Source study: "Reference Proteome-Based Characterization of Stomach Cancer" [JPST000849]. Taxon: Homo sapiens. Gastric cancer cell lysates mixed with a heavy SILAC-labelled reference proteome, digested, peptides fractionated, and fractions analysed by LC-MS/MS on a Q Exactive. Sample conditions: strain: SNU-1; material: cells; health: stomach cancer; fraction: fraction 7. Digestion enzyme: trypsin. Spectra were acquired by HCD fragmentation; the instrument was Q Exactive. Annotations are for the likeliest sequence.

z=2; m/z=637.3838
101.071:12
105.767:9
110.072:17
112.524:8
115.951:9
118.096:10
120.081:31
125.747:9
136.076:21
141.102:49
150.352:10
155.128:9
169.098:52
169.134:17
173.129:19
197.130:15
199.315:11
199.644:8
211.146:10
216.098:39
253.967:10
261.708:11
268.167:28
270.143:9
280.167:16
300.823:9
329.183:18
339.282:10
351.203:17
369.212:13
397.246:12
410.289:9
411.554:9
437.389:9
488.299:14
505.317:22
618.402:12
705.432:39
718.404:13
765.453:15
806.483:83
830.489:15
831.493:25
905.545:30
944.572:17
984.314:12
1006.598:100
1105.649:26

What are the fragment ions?
y5 505.317, y6 618.402, y7 705.432, y8 806.483, y9 905.545, y10 1006.598, y11 1105.649, b2 169.098, b3 268.167, b4 369.212, y5-17 488.299, b4-18 351.203, a2 141.102, internal PV-28 169.134, internal PV 197.130, internal LP 211.146, internal PVTV 397.246

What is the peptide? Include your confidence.
1) APVTVTSLPAGVR[+6.0201] (firm)

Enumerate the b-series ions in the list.
b2, b3 and b4.

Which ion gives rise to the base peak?
For m/z 1006.598, the assignment is y10: the last 10 residues (TVTSLPAGVR), charge 1+.

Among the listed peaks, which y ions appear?
y5, y6, y7, y8, y9, y10 and y11.

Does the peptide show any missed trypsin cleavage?
The peptide contains none.